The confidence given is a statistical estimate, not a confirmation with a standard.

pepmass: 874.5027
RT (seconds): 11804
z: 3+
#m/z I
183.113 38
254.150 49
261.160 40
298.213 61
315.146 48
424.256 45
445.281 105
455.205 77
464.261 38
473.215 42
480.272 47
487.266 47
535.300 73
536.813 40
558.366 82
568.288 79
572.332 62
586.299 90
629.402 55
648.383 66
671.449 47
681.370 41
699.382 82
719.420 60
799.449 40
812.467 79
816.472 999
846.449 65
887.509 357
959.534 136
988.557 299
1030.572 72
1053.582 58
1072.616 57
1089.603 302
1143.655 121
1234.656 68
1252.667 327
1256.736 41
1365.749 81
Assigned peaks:
464.261	y4
535.300	y5 +A
648.383	y6 +I
719.420	y7 +A
816.472	y8 +P
887.509	y9 +A
988.557	y10 +T
1089.603	y11 +T
1252.667	y12 +Y
1365.749	y13 +L
586.299	b6
699.382	b7 +L
812.467	b8 +I
959.534	b9 +F
1072.616	b10 +I
1143.655	b11 +A
1256.736	b12 +L
799.449	y8-NH3
1234.656	y12-H2O
183.113	b2-H2O
254.150	b3-H2O
568.288	b6-H2O
681.370	b7-H2O
261.160	int. IF
298.213	int. ALI
315.146	int. AGW
424.256	int. PAIAA
445.281	int. ALIF
Rank 1: ISAGWALIFIALLYTTAPAIAAFAR (0.99)
Mods: none
Cleavages seen: 16 of 24
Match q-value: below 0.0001
Taxon: Chlorobaculum tepidum
Precursor neutral mass: 2620.486 Da
Stretches of unproven order: I1-A6, A22-R25

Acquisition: The sample derives from Chlorobaculum tepidum TLS. Enzyme used for proteolysis: trypsin. The technique used to fragment the peptides was HCD.